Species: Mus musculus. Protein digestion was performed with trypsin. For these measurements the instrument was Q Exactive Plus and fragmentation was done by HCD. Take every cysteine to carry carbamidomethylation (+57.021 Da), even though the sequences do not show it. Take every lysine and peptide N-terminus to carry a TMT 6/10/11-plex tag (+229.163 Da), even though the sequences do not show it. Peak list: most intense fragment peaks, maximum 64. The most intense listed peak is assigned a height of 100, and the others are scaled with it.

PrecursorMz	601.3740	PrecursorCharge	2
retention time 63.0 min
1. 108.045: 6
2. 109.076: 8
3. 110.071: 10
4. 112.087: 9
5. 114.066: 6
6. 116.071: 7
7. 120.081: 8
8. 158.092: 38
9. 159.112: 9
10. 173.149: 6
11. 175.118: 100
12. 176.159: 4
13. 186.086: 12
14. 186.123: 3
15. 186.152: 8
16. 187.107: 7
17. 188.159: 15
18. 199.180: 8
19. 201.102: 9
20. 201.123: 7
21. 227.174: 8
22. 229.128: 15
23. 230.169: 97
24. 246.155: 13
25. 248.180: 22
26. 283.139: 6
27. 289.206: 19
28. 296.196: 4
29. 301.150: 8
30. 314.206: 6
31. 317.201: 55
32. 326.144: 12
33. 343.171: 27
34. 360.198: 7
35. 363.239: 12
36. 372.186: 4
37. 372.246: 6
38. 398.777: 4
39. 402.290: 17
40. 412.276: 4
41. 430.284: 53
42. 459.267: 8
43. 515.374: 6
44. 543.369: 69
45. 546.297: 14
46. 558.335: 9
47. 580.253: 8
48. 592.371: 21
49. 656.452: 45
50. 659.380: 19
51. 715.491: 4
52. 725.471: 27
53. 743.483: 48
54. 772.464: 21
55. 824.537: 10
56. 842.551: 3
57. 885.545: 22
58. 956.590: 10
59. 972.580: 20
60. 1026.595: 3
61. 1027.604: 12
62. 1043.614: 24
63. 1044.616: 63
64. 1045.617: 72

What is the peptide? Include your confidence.
SLLLSVNAR [very strong]

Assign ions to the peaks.
175.118 y1; 246.155 y2; 360.198 y3; 459.267 y4; 546.297 y5; 659.380 y6; 772.464 y7; 885.545 y8; 317.201 b1; 430.284 b2; 543.369 b3; 656.452 b4; 743.483 b5; 842.551 b6; 956.590 b7; 158.092 y1-NH3; 229.128 y2-NH3; 343.171 y3-NH3; 412.276 b2-H2O; 725.471 b5-H2O; 824.537 b6-H2O; 289.206 a1; 402.290 a2; 515.374 a3; 715.491 a5; 592.371 precursor-H2O²⁺; 159.112 internal SV-CO; 186.086 internal NA; 187.107 internal SV; 199.180 internal LL-CO; 201.123 internal LS; 227.174 internal LL; 283.139 internal SVN-H2O; 296.196 internal LLS-H2O; 301.150 internal SVN; 314.206 internal LLS; 372.186 internal SVNA; 112.087 imm(R-NH3); 230.169 cleaved tag

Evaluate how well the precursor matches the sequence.
Against the calculated m/z of 601.3769, the error is -4.9 ppm.

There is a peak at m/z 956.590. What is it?
m/z: 956.590 | Ion: b7 | Description: the first 7 residues (SLLLSVN), charge 1+

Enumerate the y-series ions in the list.
y1, y2, y3, y4, y5, y6, y7 and y8.

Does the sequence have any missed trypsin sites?
No, none.